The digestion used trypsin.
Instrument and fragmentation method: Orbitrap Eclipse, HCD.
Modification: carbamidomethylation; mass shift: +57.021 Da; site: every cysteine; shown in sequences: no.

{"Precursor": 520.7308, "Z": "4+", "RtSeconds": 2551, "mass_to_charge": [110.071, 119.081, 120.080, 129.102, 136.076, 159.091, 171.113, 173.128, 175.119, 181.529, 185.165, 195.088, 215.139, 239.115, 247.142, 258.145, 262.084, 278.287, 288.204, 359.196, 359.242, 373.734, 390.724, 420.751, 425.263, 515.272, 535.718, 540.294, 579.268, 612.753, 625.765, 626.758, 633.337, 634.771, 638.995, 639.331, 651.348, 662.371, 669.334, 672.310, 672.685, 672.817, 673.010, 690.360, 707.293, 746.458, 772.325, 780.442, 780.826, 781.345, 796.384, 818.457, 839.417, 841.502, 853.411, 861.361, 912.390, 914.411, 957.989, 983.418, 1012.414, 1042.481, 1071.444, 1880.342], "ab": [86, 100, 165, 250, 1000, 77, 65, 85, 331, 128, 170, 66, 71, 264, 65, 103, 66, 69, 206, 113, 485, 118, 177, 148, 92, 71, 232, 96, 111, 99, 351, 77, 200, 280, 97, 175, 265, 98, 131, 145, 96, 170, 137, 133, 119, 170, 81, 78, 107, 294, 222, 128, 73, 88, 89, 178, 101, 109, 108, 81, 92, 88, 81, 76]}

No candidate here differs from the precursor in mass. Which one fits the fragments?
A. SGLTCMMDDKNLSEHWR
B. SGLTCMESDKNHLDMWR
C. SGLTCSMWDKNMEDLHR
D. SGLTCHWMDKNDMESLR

Option C. b and y ion matches: 5 for A, 5 for B, 11 for C and 6 for D.

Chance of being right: 0.98
Peaks accounted for: y1+ at 175.119 | y12++ at 781.345 | y13++ at 861.361 | y10++ 13C at 672.817 | y10++ at 672.310 | y5+ at 669.334 | b4+ at 359.196 | y9++ at 579.268 | y7+ at 914.411 | b3+ at 258.145 | y4+ at 540.294 | y3+ at 425.263 | H immonium at 110.071 | W immonium at 159.091